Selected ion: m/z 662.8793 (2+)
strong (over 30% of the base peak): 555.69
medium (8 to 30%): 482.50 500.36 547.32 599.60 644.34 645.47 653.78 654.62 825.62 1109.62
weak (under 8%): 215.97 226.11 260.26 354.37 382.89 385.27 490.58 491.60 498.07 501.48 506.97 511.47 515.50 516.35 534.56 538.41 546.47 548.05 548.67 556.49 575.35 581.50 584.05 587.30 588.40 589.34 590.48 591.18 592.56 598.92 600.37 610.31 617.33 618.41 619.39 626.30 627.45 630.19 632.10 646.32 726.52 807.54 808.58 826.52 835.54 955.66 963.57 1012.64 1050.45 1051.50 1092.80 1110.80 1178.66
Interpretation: [+57.0215]-SAPGGGNKVPQKK
Estimated probability: 65%
Fragment ions: y_4 (500.36), y_5 (599.60), y_11 (1109.62), y_11^2+ (555.69), b_9 (825.62), y_4-H2O (482.50), b_9-H2O (807.54), precursor-H2O^2+ (653.78), y_4 M+1 (501.48), b_9-H2O M+1 (808.58), b_9 M+1 (826.52), y_11 M+1 (1110.80)

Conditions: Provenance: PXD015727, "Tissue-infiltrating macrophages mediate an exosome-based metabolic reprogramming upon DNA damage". The sample was prepared from Mus musculus. Conditions of this sample: run type: fraction series; material: bone marrow-derived macrophage conditioned medium; medium: serum-free medium; time: 24 hours culture; extract: SDS-PAGE gel slices, in-gel trypsin digest. Proteins were cut into peptides with trypsin. Measurements were performed with LTQ Orbitrap as the instrument. Expect fragment mass errors of up to 0.5 m/z.